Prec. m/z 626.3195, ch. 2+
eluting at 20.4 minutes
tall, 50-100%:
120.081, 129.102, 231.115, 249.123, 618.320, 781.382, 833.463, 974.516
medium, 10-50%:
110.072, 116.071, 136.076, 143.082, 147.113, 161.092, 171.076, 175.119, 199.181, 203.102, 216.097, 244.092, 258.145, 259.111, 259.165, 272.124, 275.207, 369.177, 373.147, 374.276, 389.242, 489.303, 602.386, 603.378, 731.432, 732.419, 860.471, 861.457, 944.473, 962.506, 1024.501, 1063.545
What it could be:
1) STTETETLLEK - near certain
Mods: none
Chemical formula: C52H90N12O23
Calculated monoisotopic mass: 1250.6242 Da
Share of listed intensity explained: 29%
Bonds covered: 7 of 10
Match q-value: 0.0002
Protein match: Mitochondrial import receptor subunit TOM70 (726081, A0A7M7FYV5)
Residues: 75-85
Species: Apis mellifera
Precursor neutral mass: 1250.624 Da
Interpreted peaks:
129.102 y1-18
833.463 y7
147.113 y1
603.378 y5
732.419 y6
962.506 y8
389.242 y3
258.145 y2-18
161.092 a2
171.076 b2-18
272.124 b3-18
1063.545 y9

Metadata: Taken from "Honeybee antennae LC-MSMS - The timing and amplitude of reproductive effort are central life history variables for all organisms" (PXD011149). The sample was prepared from Apis mellifera. Nurse bee antennae homogenized in liquid nitrogen, urea/thiourea/CHAPS lysis, trypsin digestion, high pH reversed-phase fractionation into 7 fractions; nano-LC-MS/MS on Q Exactive HF with EASY-nLC 1200; label-free quantification in PEAKS. Cleavage enzyme: trypsin.